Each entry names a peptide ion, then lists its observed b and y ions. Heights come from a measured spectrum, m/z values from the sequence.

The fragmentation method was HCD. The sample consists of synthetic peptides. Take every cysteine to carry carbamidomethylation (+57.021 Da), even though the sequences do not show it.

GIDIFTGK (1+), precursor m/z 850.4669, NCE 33
  (147.113 0.090) <y1>
  (171.113 0.110) <b2>
  (204.134 0.260) <y2>
  (286.140 1.000) <b3>
  (305.182 0.820) <y3>
  (399.224 0.290) <b4>
  (452.250 0.780) <y4>
  (546.292 0.080) <b5>
  (565.334 0.280) <y5>
  (647.340 0.080) <b6>
  (680.361 0.150) <y6>
  (704.361 0.020) <b7>

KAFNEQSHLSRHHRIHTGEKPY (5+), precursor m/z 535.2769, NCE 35
  (182.081 0.030) <y1>
  (200.139 0.040) <b2>
  (279.134 1.000) <y2>
  (295.650 0.030) <b5 2+>
  (347.208 0.030) <b3>
  (347.674 0.010) <y6 2+>
  (407.229 0.030) <y3>
  (458.906 0.030) <y11 3+>
  (461.251 0.040) <b4>
  (471.725 0.020) <b8 2+>
  (528.267 0.190) <b9 2+>
  (536.271 0.050) <y4>
  (539.950 0.090) <y13 3+>
  (577.645 0.240) <y14 3+>
  (590.293 0.090) <b5>
  (593.293 0.020) <y5>
  (619.325 0.330) <y10 2+>
  (623.331 0.210) <y15 3+>
  (652.342 0.260) <y16 3+>
  (660.346 0.020) <b16 3+>
  (687.855 0.020) <y11 2+>
  (694.341 0.010) <y6>
  (695.028 0.120) <y17 3+>
  (718.352 0.030) <b6>
  (738.042 0.120) <y18 3+>
  (756.049 0.110) <b19 3+>
  (776.056 0.240) <y19 3+>
  (805.384 0.010) <b7>
  (825.079 0.020) <y20 3+>

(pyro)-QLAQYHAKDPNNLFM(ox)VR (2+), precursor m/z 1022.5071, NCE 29
  (175.119 0.150) <y1>
  (274.187 0.060) <y2>
  (296.160 0.060) <b3>
  (421.223 0.040) <y3>
  (424.219 0.250) <b4>
  (568.280 0.180) <b10 2+>
  (587.282 0.120) <b5>
  (681.375 0.050) <y5>
  (724.341 0.490) <b6>
  (729.370 0.190) <y12 2+>
  (795.378 0.300) <b7>
  (810.901 0.120) <y13 2+>
  (923.473 0.240) <b8>
  (1006.514 1.000) <y8>
  (1038.500 0.910) <b9>
  (1121.541 0.280) <y9>
  (1249.636 0.200) <y10>
  (1320.673 0.300) <y11>
  (1457.732 0.140) <y12>

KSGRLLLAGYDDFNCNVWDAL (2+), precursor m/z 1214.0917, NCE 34
  (132.102 0.050) <y1>
  (203.139 0.140) <y2>
  (216.134 0.060) <b2>
  (318.166 0.060) <y3>
  (429.257 0.170) <b4>
  (504.245 0.140) <y4>
  (542.341 0.130) <b5>
  (587.833 0.050) <b11 2+>
  (645.346 0.170) <b12 2+>
  (655.425 0.410) <b6>
  (718.880 0.080) <b13 2+>
  (768.509 0.590) <b7>
  (775.902 0.230) <b14 2+>
  (839.546 0.570) <b8>
  (855.917 0.250) <b15 2+>
  (896.568 0.140) <b9>
  (912.939 1.000) <b16 2+>
  (962.473 0.750) <b17 2+>
  (1055.512 0.160) <b18 2+>
  (1059.631 0.180) <b10>
  (1113.026 0.450) <b19 2+>
  (1148.544 0.170) <b20 2+>
  (1174.658 0.350) <b11>
  (1289.685 0.390) <b12>
  (1436.753 0.070) <b13>
  (1550.796 0.030) <b14>

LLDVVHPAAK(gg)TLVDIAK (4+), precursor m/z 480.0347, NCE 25
  (147.113 0.310) <y1>
  (218.150 0.090) <y2>
  (227.175 0.650) <b2>
  (331.234 0.080) <y3>
  (342.202 0.130) <b3>
  (446.261 0.280) <y4>
  (458.270 0.090) <b12 3+>
  (501.303 0.120) <y8 2+>
  (536.822 0.100) <y9 2+>
  (545.329 0.740) <y5>
  (564.321 1.000) <y15 3+>
  (602.016 0.400) <y16 3+>
  (620.867 0.480) <y11 2+>
  (658.413 0.470) <y6>
  (689.396 0.240) <y12 2+>
  (738.930 0.430) <y13 2+>
  (759.461 0.480) <y7>
  (788.464 0.220) <y14 2+>
  (845.978 0.240) <y15 2+>

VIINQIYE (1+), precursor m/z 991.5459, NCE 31
  (213.160 0.780) <b2>
  (311.124 0.190) <y2>
  (326.244 0.300) <b3>
  (440.287 0.340) <b4>
  (568.345 1.000) <b5>
  (681.429 0.190) <b6>

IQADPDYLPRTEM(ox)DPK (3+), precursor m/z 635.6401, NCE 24
  (242.150 0.320) <b2>
  (244.166 0.300) <y2>
  (313.187 0.050) <b3>
  (428.214 0.060) <b4>
  (495.240 0.020) <y8 2+>
  (551.782 0.020) <y9 2+>
  (633.313 0.070) <y10 2+>
  (635.825 0.290) <b11 2+>
  (739.353 0.450) <y12 2+>
  (796.867 0.130) <y13 2+>
  (831.377 0.050) <b14 2+>
  (832.385 1.000) <y14 2+>
  (896.415 0.120) <y15 2+>